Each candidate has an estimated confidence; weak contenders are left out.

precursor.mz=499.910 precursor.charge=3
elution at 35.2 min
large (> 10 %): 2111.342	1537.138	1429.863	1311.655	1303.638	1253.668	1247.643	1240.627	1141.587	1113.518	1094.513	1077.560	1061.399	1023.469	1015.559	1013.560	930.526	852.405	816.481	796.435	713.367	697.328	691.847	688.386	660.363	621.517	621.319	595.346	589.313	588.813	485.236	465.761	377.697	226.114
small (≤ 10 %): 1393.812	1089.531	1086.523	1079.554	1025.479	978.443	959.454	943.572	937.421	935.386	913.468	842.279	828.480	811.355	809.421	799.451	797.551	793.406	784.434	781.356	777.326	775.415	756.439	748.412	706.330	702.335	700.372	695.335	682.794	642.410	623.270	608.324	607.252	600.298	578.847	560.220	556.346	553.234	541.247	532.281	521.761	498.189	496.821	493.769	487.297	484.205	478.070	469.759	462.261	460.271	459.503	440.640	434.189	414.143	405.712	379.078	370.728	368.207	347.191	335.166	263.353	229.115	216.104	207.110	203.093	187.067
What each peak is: 347.191 = y(3) +EAK | 460.271 = y(4) +L | 589.313 = y(5) +E | 688.386 = y(6) +V | 816.481 = y(7) +K | 930.526 = y(8) +N | 465.761 = y(8)²⁺ | 1077.560 = y(9) +M(ox) | 1240.627 = y(10) +Y | 1311.655 = y(11) +A | 691.847 = y(12)²⁺ +A | 799.451 = y(7)-NH3 | 1013.560 = y(9)-CH4SO
First choice: DAAYM(ox)NKVELEAK (0.99)
Formula: C64H104N16O23S
Share of listed intensity explained: 38%
Bond coverage: 10 of 12
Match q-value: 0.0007
Cleavage: one end was not made by the enzyme

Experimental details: Source organism: Homo sapiens. Sample details: material: esophageal biopsy. Proteins were proteolysed with trypsin. The instrument was timsTOF Pro 2.